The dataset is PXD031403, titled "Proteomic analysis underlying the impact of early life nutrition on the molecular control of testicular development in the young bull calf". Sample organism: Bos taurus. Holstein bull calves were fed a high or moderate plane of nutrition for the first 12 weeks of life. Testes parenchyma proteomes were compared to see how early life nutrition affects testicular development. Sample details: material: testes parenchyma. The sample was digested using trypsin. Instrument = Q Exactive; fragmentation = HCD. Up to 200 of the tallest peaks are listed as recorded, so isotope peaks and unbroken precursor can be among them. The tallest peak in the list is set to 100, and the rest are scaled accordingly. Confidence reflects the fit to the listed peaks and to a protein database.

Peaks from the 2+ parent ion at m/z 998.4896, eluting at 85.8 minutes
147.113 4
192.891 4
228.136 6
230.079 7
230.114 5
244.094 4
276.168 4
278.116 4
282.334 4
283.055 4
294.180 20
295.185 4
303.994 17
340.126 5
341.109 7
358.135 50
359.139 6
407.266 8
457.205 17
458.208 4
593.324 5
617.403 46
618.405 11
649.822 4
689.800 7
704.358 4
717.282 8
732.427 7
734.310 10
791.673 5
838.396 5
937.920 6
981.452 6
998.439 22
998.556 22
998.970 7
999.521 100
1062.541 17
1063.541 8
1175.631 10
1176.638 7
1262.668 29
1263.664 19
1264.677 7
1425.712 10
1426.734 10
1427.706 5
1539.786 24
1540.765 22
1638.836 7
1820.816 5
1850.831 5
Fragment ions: 147.113 is y_1, 294.180 is y_2, 407.266 is y_3, 617.403 is y_5, 732.427 is y_6, 1062.541 is y_9, 1175.631 is y_10, 1262.668 is y_11, 1425.712 is y_12, 1539.786 is y_13, 1638.836 is y_14, 230.079 is b_2, 358.135 is b_3, 457.205 is b_4, 734.310 is b_6, 704.358 is y_12-H2O++, 340.126 is b_3-H2O, 341.109 is b_3-NH3, 717.282 is b_6-NH3, 228.136 is int(QV), 244.094 is int(DQ), 278.116 is int(NY), 295.185 is y_2 isotope, 359.139 is b_3 isotope, 458.208 is b_4 isotope, 618.405 is y_5 isotope, 1063.541 is y_9 isotope, 1176.638 is y_10 isotope, 1263.664 is y_11 isotope, 1264.677 is y_11 2nd isotope
Rank 1: NDQVNYSLNTDDPLIFK
Est. probability: 0.99
Molecular formula: C88H134N22O31
Precursor error: +3.1 ppm
Protein match: Adenosine deaminase (ADA, P56658)
Species: Bos taurus
Order not fixed by the main ion series: N1-D2, N9-D11, P13-L14